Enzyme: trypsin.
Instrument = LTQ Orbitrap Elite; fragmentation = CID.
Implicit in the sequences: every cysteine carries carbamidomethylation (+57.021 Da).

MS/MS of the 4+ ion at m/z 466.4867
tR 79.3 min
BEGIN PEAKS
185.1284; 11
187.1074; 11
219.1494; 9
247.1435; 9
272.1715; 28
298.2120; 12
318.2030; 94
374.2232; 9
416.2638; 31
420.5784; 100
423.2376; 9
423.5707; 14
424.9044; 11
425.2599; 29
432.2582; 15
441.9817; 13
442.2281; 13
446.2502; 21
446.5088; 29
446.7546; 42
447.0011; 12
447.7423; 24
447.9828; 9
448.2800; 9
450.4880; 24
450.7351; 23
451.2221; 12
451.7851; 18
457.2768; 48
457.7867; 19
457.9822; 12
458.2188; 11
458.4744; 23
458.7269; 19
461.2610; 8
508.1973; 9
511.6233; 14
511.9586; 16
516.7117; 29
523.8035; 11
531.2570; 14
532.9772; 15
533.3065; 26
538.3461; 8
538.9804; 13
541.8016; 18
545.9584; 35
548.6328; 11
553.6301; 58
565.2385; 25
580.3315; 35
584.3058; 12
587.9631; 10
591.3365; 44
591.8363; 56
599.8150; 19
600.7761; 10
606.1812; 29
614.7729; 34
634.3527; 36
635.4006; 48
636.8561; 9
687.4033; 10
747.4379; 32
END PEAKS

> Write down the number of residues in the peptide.
It contains 16 residues.

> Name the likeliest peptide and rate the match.
GM(+15.99)NYLHNDAPVPIIHR
Estimated confidence: confident
Not ruled out: -

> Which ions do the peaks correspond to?
425.2599 is y3, 538.3461 is y4, 635.4006 is y5, 318.2030 is y5 2+, 416.2638 is y7 2+, 451.7851 is y8 2+, 423.5707 is y11 3+, 461.2610 is y12 3+, 553.6301 is y14 3+, 516.7117 is b9 2+, 565.2385 is b10 2+, 614.7729 is b11 2+, 531.2570 is b5-CH4SO, 508.1973 is b9-NH3 2+, 450.4880 is precursor-CH4SO 4+, 450.7351 is precursor-CH4SO 4+ 13C